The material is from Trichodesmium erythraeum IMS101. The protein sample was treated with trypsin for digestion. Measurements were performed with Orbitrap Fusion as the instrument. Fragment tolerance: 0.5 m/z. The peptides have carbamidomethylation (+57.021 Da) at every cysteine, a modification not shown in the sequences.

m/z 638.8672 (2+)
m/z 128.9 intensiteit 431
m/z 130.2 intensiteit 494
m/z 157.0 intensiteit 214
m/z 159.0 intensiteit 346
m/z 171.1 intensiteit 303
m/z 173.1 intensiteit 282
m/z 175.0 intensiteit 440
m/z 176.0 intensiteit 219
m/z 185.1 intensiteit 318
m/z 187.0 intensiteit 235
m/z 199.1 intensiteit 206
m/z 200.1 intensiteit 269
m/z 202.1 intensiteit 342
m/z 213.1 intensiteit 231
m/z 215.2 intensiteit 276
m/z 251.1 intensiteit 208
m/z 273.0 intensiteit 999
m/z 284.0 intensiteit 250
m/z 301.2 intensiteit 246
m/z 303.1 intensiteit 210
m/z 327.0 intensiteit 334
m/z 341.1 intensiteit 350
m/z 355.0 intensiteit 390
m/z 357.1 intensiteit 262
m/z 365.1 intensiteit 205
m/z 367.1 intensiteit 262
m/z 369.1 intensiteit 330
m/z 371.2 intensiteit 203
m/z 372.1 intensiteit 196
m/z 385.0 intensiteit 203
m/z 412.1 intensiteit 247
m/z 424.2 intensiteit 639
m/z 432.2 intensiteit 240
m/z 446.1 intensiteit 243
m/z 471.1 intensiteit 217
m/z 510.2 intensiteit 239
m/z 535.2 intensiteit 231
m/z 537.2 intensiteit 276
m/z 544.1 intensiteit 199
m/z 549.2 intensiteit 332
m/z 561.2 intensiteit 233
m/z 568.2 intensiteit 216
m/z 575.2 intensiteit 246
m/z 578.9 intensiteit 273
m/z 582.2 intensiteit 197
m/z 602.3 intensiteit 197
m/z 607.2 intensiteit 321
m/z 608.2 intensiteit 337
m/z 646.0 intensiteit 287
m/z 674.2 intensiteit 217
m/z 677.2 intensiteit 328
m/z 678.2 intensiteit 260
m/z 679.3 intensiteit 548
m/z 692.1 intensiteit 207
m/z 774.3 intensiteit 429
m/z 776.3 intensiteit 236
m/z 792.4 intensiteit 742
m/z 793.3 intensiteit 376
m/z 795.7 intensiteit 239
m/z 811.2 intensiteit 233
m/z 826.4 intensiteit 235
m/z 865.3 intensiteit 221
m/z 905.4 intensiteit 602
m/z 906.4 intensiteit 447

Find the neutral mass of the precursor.
Neutral mass = 2 × (m/z − 1.00728) = 1275.720 Da.

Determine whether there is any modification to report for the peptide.
No modifications to list.

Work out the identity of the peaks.
- 202.1: b2
- 273.0: b3
- 355.0: b4-17
- 367.1: y3
- 372.1: b4
- 424.2: y4
- 537.2: y5
- 608.2: y6
- 679.3: y7
- 792.4: y8
- 793.3: y8 isotope
- 905.4: y9
- 906.4: y9 isotope

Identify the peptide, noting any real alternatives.
SNAVLLAAIGGYK (0.99)